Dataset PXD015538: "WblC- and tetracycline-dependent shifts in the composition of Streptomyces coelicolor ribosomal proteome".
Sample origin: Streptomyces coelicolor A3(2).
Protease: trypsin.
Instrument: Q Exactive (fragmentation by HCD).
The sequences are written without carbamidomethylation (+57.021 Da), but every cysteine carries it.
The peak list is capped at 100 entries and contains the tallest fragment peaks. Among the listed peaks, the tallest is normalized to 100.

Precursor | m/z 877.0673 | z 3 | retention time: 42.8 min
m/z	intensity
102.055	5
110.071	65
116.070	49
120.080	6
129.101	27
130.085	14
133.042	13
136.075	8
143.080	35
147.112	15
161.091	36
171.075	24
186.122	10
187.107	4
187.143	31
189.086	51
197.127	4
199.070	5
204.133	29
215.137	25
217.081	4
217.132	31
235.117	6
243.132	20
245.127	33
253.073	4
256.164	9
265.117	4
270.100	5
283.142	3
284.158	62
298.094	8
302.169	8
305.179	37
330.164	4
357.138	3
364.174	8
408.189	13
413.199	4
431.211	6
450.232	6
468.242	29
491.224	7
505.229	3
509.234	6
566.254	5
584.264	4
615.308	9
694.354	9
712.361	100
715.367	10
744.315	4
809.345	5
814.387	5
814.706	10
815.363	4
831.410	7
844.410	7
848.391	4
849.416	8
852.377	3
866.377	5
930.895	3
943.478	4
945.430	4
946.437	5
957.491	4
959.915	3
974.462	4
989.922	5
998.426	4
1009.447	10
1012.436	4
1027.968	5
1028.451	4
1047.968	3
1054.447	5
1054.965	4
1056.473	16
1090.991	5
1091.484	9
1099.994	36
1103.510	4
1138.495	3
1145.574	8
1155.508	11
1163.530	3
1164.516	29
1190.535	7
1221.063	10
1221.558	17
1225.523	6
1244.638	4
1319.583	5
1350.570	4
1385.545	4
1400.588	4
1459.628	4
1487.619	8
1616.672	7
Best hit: STIESGTIRAEVCSECHPFYTGK [99%]
Elemental formula: C111H173N31O39S2
Calculated monoisotopic mass: 2628.1948 Da
Matched intensity: 78%
Organism: Streptomyces coelicolor
Measured neutral mass: 2628.180 Da
Order not fixed by the main ion series: S1-T2, T7-E11
Peaks accounted for:
* 147.112 = y1
* 204.133 = y2
* 305.179 = y3
* 468.242 = y4
* 615.308 = y5
* 712.361 = y6
* 849.416 = y7
* 1009.447 = y8
* 505.229 = y8++
* 1138.495 = y9
* 1225.523 = y10
* 1385.545 = y11
* 1027.968 = y17++
* 1056.473 = y18++
* 1099.994 = y19++
* 1164.516 = y20++
* 1221.063 = y21++
* 189.086 = b2
* 302.169 = b3
* 431.211 = b4
* 1145.574 = b11
* 1244.638 = b12
* 129.101 = y1-H2O
* 130.085 = y1-NH3
* 186.122 = y2-H2O
* 187.107 = y2-NH3
* 450.232 = y4-H2O
* 694.354 = y6-H2O
* 831.410 = y7-H2O
* 1047.968 = y18-NH3++
* 1090.991 = y19-H2O++
* 1091.484 = y19-NH3++
* 1155.508 = y20-H2O++
* 171.075 = b2-H2O
* 284.158 = b3-H2O
* 413.199 = b4-H2O
* 161.091 = a2
* 187.143 = internal TI-CO
* 197.127 = internal TI-H2O
* 199.070 = internal ES-H2O
* 215.137 = internal TI
* 217.081 = internal ES
* 217.132 = internal PF-CO
* 235.117 = internal HP
* 243.132 = internal IE
* 245.127 = internal PF
* 265.117 = internal YT
* 270.100 = internal CH-CO
* 298.094 = internal CH
* 330.164 = internal IES
* 408.189 = internal PFY
* 509.234 = internal PFYT
* 566.254 = internal PFYTG
* 102.055 = E immonium
* 110.071 = H immonium
* 120.080 = F immonium
* 133.042 = C(cam) immonium
* 136.075 = Y immonium
* 1221.558 = y21++ isotope